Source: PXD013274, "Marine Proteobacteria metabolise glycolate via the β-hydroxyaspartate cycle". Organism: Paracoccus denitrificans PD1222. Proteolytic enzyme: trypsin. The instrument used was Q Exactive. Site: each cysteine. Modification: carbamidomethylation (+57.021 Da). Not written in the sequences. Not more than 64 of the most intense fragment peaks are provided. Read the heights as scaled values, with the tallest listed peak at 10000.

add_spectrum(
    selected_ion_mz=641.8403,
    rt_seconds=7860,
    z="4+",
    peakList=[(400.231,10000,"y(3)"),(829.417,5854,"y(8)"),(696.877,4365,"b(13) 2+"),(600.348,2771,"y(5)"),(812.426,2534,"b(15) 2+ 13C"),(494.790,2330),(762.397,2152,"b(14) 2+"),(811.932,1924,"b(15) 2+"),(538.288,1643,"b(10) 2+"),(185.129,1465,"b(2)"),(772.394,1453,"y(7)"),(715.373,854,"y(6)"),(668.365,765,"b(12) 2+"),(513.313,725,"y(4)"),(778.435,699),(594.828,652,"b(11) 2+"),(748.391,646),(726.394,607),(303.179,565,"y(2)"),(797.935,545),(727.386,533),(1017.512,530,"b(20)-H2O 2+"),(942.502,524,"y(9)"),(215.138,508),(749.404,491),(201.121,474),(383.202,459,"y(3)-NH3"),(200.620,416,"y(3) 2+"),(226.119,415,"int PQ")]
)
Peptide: AILDHFGIAHLFGMVIGGDSLPQR (confident)
Modified residues: none
Molecular formula: C117H182N32O31S
Precursor error: -1.9 ppm
Bond coverage: 14 of 23
Organism: Paracoccus denitrificans
Neutral mass: 2563.332 Da
Order not shown by the fragments: A1-I2, L3-H10, Q23-R24